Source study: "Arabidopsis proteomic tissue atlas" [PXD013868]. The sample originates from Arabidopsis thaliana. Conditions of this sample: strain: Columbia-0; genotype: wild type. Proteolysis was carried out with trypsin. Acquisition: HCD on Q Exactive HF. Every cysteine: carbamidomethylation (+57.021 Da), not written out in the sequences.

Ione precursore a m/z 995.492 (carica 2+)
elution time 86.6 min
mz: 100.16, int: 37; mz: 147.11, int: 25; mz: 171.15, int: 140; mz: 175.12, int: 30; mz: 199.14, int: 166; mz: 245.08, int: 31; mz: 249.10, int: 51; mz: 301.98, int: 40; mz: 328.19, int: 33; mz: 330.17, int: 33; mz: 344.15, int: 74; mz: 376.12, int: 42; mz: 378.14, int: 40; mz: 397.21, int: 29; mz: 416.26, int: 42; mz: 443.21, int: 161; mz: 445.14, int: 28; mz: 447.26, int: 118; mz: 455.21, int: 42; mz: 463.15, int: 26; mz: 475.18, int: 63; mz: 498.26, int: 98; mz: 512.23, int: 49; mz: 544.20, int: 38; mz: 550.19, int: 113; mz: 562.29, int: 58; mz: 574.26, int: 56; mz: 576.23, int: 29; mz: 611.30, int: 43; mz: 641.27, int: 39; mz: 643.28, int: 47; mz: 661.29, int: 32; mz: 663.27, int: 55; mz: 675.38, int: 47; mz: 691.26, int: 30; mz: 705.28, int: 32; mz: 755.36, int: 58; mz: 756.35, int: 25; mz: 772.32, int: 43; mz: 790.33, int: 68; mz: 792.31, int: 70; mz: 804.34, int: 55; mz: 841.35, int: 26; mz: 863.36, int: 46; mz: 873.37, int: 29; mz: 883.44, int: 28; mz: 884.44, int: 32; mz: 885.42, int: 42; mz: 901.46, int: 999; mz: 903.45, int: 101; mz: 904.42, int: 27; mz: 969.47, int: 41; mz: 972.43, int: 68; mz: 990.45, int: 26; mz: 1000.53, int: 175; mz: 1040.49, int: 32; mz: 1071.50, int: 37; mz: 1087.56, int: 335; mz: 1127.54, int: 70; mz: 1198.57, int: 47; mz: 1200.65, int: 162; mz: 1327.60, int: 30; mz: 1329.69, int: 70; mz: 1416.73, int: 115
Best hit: VVEDMSELSVPELDSNVK
Confidence: 0.99
Mods: none
Elemental formula: C84H140N20O33S
Bond coverage: 11 of 17
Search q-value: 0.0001
Stretches of unproven order: P11-D14, S15-V17
What each peak is: {"y1": 147.11, "a2": 171.15, "b2": 199.14, "int(ED)": 245.08, "b3": 328.19, "int(SEL)": 330.17, "int(VED)": 344.15, "int(EDM)": 376.12, "b4": 443.21, "y4": 447.26, "int(PELD)": 455.21, "int(EDMS)": 463.15, "int(VEDM)": 475.18, "b6-H2O": 643.28, "b6": 661.29, "b7-H2O": 772.32, "b7": 790.33, "y8-H2O": 883.44, "y8-NH3": 884.44, "y8": 901.46, "b9-H2O": 972.43, "b9": 990.45, "y9": 1000.53, "b10-H2O": 1071.50, "y10": 1087.56, "y11": 1200.65, "y12": 1329.69, "y13": 1416.73}